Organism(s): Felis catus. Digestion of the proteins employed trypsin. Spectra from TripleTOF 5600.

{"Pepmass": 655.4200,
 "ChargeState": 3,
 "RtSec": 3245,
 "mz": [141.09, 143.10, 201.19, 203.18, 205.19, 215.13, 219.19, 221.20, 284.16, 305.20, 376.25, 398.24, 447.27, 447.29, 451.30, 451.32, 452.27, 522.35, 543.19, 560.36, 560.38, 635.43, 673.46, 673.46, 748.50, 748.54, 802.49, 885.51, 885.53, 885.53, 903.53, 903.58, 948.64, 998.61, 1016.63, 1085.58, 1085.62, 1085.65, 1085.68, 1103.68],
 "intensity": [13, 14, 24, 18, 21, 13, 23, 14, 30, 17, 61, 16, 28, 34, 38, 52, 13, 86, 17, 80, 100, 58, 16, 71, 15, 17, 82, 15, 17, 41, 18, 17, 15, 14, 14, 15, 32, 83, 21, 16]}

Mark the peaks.
376.25 b_1, 447.29 b_2, 451.32 y_1, 522.35 y_2, 560.38 b_3, 635.43 y_3, 673.46 b_4, 802.49 b_5, 885.53 b_6-H2O, 903.53 b_6, 948.64 y_6, 998.61 b_7-H2O, 1016.63 b_7, 1085.65 b_8-H2O, 1103.68 b_8

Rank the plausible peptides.
(+304.21)-AALLETLSLLLAK(+304.21) (almost certain)

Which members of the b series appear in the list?
b1, b2, b3, b4, b5, b6, b7 and b8.

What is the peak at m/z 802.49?
The ion b_5 gives the peak at m/z 802.49; it corresponds to the first 5 residues (AALLE), charge 1+.

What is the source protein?
TOG domain-containing protein (GCN1, A0ABI7ZU50), residues 2368 to 2380.